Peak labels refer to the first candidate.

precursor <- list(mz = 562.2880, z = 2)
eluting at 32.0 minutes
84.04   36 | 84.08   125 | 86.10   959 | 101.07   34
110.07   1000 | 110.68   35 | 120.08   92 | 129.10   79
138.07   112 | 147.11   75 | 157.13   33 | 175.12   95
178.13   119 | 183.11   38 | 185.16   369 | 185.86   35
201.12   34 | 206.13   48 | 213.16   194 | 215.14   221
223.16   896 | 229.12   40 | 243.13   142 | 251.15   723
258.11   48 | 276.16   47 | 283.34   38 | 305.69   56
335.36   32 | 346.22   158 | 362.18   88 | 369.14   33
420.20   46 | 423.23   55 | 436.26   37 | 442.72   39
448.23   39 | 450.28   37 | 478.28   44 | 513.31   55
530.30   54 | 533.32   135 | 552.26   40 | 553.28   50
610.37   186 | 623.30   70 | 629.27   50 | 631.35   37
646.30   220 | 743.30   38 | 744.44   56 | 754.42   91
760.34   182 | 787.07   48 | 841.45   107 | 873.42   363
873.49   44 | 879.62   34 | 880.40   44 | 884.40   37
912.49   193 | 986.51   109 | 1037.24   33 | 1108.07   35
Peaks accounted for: y1 (175.12), y3 (420.20), y5 (646.30), y6 (760.34), y7 (873.42), y8 (986.51), b2 (251.15), b4 (478.28), y5-NH3 (629.27), y6-NH3 (743.30), b3-H2O (346.22), a2 (223.16), a4 (450.28), precursor-H2O^2+ (553.28), imm. E-H2O (84.04), imm. L/I (86.10), imm. H (110.07)
Best hit: HLLNPENMR - 0.99
Error: +0.9 ppm | Bond coverage: 6 of 8 | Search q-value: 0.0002 | Order not fixed by the main ion series: P5-E6, N7-M8

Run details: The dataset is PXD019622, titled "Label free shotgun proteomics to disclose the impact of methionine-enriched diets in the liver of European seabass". The sample was obtained from Dicentrarchus labrax. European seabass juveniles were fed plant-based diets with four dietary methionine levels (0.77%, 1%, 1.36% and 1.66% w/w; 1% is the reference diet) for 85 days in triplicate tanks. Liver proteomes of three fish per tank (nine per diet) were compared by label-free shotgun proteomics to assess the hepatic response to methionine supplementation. Conditions of this sample: material: liver; time: 85 days of feeding. Digested with trypsin. Which instrument? Q Exactive.